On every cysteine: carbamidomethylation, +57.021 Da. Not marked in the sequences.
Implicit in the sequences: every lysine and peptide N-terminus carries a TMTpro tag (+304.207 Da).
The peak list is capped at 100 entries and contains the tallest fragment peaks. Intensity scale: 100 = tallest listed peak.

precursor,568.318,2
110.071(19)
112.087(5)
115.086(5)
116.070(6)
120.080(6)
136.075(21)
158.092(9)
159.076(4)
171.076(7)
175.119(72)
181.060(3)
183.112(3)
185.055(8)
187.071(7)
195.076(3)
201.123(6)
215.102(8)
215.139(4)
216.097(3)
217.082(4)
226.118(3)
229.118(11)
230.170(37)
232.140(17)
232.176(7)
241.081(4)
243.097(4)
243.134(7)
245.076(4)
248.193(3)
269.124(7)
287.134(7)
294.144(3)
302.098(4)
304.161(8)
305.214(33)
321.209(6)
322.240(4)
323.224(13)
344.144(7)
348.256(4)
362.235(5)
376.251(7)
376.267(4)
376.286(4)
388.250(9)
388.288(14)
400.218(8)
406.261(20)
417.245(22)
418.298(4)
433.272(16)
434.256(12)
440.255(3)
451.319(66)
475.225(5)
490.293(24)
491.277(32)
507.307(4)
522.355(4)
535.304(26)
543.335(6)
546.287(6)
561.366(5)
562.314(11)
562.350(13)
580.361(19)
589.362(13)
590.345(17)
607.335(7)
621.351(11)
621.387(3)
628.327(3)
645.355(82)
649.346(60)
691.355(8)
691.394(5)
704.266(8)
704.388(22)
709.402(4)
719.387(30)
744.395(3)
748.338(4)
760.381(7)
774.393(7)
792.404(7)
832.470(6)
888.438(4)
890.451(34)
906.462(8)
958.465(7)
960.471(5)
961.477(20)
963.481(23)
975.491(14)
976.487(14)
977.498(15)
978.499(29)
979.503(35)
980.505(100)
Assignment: ADVELER
Estimated probability: 99%
Modifications: only the fixed ones | Elemental formula: C42[13C]7H83N11[15N]2O17 | Share of listed intensity explained: 28% | Backbone bonds with an ion: 6 of 6 | Protein: Rapamycin-insensitive companion of mTOR (Rictor, Q6QI06) | Position in protein: 246-252 | Taxon: Mus musculus | Measured neutral mass: 1134.621 Da
Annotated peaks:
mz,ion
645.355,y5
175.119,y1
305.214,whole tag
491.277,b2
719.387,b4
417.245,y3
590.345,b3
562.350,a3
158.092,y1-NH3
400.218,y3-NH3
304.161,y2
287.134,y2-NH3
376.251,b1
344.144,int. DVE
760.381,y6
832.470,b5
546.287,y4
112.087,imm. R-NH3
691.394,a4
348.256,a1
628.327,y5-NH3

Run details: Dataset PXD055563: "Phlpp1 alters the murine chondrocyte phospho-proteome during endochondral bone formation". Sample origin: Mus musculus. The sample: material: chondrocytes; extract: total protein (unenriched); fraction: 09. The digestion used trypsin. Instrument for these spectra: Orbitrap Fusion Lumos.